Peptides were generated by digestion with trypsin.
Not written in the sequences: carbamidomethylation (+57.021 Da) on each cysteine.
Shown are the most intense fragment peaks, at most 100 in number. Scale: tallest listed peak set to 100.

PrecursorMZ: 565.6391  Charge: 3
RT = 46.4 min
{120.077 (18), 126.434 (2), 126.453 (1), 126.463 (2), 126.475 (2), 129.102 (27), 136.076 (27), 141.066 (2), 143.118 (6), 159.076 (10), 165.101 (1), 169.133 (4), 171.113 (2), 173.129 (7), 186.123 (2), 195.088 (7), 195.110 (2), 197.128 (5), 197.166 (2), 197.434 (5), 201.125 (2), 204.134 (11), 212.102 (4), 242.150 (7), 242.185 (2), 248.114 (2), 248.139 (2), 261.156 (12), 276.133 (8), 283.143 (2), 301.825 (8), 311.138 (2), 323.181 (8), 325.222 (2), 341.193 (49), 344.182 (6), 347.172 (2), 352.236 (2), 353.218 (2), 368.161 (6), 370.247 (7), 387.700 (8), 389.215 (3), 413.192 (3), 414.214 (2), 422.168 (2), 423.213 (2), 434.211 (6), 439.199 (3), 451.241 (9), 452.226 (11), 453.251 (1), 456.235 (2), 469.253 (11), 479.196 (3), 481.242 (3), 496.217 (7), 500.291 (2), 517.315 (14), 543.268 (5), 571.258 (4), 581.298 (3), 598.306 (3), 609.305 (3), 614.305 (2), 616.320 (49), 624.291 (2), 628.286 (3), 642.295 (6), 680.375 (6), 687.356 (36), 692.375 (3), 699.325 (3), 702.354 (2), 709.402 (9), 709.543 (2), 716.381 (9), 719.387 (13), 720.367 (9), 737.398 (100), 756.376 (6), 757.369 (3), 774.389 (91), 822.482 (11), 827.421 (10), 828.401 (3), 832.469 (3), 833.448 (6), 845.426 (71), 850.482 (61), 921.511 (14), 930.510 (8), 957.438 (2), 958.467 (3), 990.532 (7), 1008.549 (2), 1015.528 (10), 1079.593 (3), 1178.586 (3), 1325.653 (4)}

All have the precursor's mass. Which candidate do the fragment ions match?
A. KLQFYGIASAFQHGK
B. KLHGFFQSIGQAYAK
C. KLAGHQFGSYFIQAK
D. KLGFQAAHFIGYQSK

A: KLQFYGIASAFQHGK. Matches (b and y ions) = 22 for A, 1 for B, 3 for C and 1 for D.

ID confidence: 99%
Ion assignments: y1-H2O (129.102), imm. Y (136.076), int AS-H2O (141.066), int GI-CO (143.118), int AS (159.076), int GI (171.113), y2-H2O (186.123), int HG (195.088), y2 (204.134), int LQ (242.150), b2 (242.185), int QF-CO (248.139), int QF (276.133), int FY-CO (283.143), int FY (311.138), y3-H2O (323.181), y3 (341.193), y6 2+ (344.182), int AFQ (347.172), b3-H2O (352.236), b3-NH3 (353.218), int FYG (368.161), b3 (370.247), y7 2+ (387.700), int LQF (389.215), int FQH (413.192), y8-H2O 2+ (414.214), y8 2+ (423.213), int QFY (439.199), y4-H2O (451.241), y4-NH3 (452.226), y4 (469.253), int FYGI (481.242), int QFYG (496.217), b4-NH3 (500.291), b4 (517.315), y5 (616.320), b5 (680.375), y6 (687.356), a6 (709.402), b6-H2O (719.387), b6-NH3 (720.367), b6 (737.398), y7-H2O (756.376), y7-NH3 (757.369), y7 (774.389), a7 (822.482), y8-H2O (827.421), y8-NH3 (828.401), b7-H2O (832.469), b7-NH3 (833.448), y8 (845.426), b7 (850.482), b8 (921.511), b9-H2O (990.532), b9 (1008.549), y10 (1015.528), b10 (1079.593), y11 (1178.586), y12 (1325.653)